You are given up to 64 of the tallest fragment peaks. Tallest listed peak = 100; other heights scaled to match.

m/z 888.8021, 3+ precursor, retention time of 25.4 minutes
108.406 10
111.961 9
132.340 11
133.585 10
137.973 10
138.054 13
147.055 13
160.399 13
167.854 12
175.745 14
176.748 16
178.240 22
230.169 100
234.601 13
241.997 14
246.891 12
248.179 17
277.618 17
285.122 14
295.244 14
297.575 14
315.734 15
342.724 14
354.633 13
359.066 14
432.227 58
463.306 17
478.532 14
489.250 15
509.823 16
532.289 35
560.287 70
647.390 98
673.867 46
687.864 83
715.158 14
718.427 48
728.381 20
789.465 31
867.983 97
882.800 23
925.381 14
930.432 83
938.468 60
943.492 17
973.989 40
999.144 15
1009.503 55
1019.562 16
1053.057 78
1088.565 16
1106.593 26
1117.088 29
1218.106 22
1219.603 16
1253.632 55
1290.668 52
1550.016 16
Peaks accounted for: whole tag 230.169; b2 432.227; y2 463.306; b3 489.250; a4 532.289; b4 560.287; y4 647.390; b10²⁺ 687.864; y5 718.427; b6 728.381; y6 789.465; y13²⁺ 867.983; p-H2O³⁺ 882.800; b8 930.432; b15²⁺ 938.468; b16²⁺ 973.989; b17²⁺ 1009.503; y8 1019.562; y17²⁺ 1053.057; y18²⁺ 1088.565; y9 1106.593; y19²⁺ 1117.088; y11 1290.668
Putative IDs:
  (tmt)-SDGAPASDSK(tmt)PSSTEAAPSSK(tmt): near certain
PTMs: a TMT 6/10/11-plex tag on the N-terminus, a TMT 6/10/11-plex tag on K10 and a TMT 6/10/11-plex tag on K21 | Precursor mass error: -0.5 ppm | Explained intensity: 67% | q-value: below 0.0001 | From protein: Brain abundant membrane attached signal protein 1 (BASP1, A0ABI7YMM6) | Taxon: Felis catus | Observed mass: 2663.384 Da

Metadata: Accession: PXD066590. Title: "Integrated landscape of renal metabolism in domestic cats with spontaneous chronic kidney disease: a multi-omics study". Source species: Felis catus. Sample details: material: kidney cortex. Proteins were digested with trypsin. Instrument for these spectra: Orbitrap Fusion Lumos.